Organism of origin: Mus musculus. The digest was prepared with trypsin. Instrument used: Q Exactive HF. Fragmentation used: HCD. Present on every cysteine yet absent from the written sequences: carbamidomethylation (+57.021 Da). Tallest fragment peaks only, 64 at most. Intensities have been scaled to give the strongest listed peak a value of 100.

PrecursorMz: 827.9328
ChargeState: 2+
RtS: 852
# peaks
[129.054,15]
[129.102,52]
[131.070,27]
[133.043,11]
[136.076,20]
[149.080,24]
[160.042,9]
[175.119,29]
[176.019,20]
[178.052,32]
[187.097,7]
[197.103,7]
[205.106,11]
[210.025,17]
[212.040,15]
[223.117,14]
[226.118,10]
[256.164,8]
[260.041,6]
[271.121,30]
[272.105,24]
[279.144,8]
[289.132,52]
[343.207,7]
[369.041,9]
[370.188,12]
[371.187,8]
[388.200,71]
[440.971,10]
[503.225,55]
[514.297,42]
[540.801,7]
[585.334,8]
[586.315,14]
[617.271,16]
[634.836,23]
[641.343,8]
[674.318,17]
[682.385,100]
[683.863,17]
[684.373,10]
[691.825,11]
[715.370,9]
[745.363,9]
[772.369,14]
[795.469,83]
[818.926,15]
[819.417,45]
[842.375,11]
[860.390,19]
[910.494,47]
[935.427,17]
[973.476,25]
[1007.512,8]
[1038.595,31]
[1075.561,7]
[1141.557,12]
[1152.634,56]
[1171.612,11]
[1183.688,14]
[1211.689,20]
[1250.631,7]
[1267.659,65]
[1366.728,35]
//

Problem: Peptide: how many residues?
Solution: It has 14 residues.

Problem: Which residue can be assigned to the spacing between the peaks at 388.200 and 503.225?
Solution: Peak-to-peak difference 115.025; matches asparagine (N) with deamidation, residue mass 115.027.

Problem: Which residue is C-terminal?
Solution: Arginine (R)

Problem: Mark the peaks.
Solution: y1 175.119; y4 514.297; y5 585.334; y6 682.385; y7 795.469; y8 910.494; y9 1038.595; y10 1152.634; y11 1267.659; y12 1366.728; y12^2+ 683.863; b2 289.132; b3 388.200; b4 503.225; b5 617.271; b6 745.363; b7 860.390; b8 973.476; b10 1141.557; y11-17 1250.631; b2-18 271.121; b2-17 272.105; b3-18 370.188; b7-18 842.375; a1 133.043; parent-18^2+ 818.926; parent-17^2+ 819.417

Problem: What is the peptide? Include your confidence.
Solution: CKVN[+0.9840]NKDLPAPIER
Confidence: high, 98%

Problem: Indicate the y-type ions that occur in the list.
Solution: y1, y4, y5, y6, y7, y8, y9, y10, y11 and y12.

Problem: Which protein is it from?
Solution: Immunoglobulin heavy constant gamma 2A (Ighg2a, P01865), residues 203 to 216; the same sequence is also encoded elsewhere (other genes: 2).

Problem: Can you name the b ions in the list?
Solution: b2, b3, b4, b5, b6, b7, b8 and b10.